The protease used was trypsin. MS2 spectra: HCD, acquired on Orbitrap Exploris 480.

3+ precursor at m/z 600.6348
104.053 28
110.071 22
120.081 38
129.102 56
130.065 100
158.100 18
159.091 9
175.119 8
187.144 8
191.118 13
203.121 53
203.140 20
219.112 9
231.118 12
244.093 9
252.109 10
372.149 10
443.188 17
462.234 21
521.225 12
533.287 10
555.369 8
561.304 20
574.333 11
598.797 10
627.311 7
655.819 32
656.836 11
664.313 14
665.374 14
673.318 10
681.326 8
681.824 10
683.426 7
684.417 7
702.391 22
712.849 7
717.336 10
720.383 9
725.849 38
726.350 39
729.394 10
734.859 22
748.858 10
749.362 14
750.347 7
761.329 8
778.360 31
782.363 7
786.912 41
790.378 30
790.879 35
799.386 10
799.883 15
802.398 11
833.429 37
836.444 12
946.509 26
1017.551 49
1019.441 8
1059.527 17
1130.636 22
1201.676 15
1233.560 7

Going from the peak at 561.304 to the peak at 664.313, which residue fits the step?
The interval measures 103.009 and matches cysteine (C), residue mass 103.009.

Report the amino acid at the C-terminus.
Alanine, A.

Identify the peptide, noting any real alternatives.
FAKDVCNPAIHNWTIA [very strong, 99%]

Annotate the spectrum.
120.081 F immonium | 790.879 b14-H2O++ iso1 | 655.819 b12++ | 778.360 b7 | 790.378 b14-H2O++ | 110.071 H immonium | 462.234 b4 | 203.140 y2 | 561.304 b5 | 1059.527 b10 | 799.883 b14++ iso1 | 749.362 b13++ iso1 | 664.313 b6 | 191.118 a2 | 836.444 y7-H2O | 598.797 b11++ | 799.386 b14++ | 748.858 b13++ | 533.287 PAIHN internal | 159.091 W immonium | 219.112 b2 | 761.329 b7-NH3